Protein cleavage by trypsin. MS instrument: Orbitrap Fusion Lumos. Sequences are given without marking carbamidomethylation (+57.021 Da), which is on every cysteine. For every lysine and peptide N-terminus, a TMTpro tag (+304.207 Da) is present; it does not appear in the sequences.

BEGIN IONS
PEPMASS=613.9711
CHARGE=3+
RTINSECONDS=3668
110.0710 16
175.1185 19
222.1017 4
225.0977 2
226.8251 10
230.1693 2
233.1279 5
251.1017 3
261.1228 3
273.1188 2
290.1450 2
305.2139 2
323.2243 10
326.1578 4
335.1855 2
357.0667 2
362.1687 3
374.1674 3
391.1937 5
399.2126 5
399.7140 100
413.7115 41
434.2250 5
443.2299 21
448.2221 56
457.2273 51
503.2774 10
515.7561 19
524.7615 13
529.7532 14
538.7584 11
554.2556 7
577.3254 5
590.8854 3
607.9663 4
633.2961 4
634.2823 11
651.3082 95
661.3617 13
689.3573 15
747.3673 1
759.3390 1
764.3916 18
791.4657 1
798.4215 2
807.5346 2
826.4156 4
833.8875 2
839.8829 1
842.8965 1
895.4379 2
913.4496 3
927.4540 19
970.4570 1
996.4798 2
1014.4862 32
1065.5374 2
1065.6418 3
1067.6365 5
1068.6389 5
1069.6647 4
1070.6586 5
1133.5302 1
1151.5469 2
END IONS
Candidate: Q(-nh3)SWHSYIPYTDR
How sure: 75%
Matched peaks:
651.3082	y5
448.2221	b5-H2O²⁺
457.2273	b5²⁺
413.7115	b4²⁺
1014.4862	y8
927.4540	y7
175.1185	y1
764.3916	y6
110.0710	H immonium
689.3573	b3
529.7532	b6-H2O²⁺
661.3617	a3
538.7584	b6²⁺
634.2823	y5-NH3
503.2774	b2
554.2556	y4
233.1279	int. PY-CO
391.1937	y3
826.4156	b4
326.1578	y5²⁺
633.2961	y5-H2O
607.9663	precursor-H2O³⁺
374.1674	y3-NH3
261.1228	int. PY
362.1687	int. PYT
913.4496	b5
251.1017	int. SY
798.4215	a4
996.4798	y8-H2O
290.1450	y2
1151.5469	y9
305.2139	cleaved tag
273.1188	y2-NH3
895.4379	b5-H2O
225.0977	int. HS
747.3673	y6-NH3
1133.5302	y9-H2O